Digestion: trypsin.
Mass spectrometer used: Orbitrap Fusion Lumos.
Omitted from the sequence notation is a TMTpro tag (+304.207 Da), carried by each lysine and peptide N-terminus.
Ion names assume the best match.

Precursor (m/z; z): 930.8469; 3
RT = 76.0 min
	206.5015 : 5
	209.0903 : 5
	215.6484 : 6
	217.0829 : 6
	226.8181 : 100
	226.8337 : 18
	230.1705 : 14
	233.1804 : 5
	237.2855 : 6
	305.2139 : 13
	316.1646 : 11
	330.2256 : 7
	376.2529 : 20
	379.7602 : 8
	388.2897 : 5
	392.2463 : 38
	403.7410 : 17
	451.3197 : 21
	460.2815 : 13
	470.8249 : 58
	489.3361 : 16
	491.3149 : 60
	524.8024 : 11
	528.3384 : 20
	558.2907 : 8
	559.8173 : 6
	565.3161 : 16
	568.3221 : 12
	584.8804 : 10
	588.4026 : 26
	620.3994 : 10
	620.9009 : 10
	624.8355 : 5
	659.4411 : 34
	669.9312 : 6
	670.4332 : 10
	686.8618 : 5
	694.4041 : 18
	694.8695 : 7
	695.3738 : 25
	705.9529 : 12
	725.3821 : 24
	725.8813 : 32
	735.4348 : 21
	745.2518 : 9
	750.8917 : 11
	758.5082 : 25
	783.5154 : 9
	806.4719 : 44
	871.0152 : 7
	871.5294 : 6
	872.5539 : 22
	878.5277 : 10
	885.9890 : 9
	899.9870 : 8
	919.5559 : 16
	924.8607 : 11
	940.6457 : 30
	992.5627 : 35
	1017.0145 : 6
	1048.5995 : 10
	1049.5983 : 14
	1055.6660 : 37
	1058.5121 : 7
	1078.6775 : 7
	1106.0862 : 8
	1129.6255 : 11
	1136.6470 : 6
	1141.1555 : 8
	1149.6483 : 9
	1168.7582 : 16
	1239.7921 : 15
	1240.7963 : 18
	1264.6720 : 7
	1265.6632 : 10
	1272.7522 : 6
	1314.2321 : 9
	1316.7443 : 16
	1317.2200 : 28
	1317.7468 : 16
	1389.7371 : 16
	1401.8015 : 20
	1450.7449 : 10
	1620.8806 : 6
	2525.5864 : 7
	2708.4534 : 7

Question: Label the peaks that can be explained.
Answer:
y1 +K: 451.32
y3 +NE: 694.40
y5 +AL: 878.53
y6 +N: 992.56
y7 +H: 1129.63
y7(2+): 565.32
y9 +PY: 1389.74
y9(2+): 695.37
y15(2+): 1017.01
b1 +A: 376.25
b2 +L: 489.34
b3 +V: 588.40
b4 +A: 659.44
b5 +V: 758.51
b6 +N: 872.55
b10: 1272.75
b11 +E: 1401.80
b14(2+) +PYH: 899.99
b18(2+): 1106.09
y9-NH3(2+): 686.86
y10-H2O(2+): 750.89
whole tag: 305.21

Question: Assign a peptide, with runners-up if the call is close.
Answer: ALVAVNLASEEPYHNALNEK (0.99)

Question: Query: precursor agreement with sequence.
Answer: Error in ppm: -0.7 (calculated m/z 930.8476).

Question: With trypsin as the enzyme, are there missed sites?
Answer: No missed sites.

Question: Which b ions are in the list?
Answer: b1, b2, b3, b4, b5, b6, b10, b11, b14 and b18.

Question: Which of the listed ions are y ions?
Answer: y1, y3, y5, y6, y7, y9 and y15.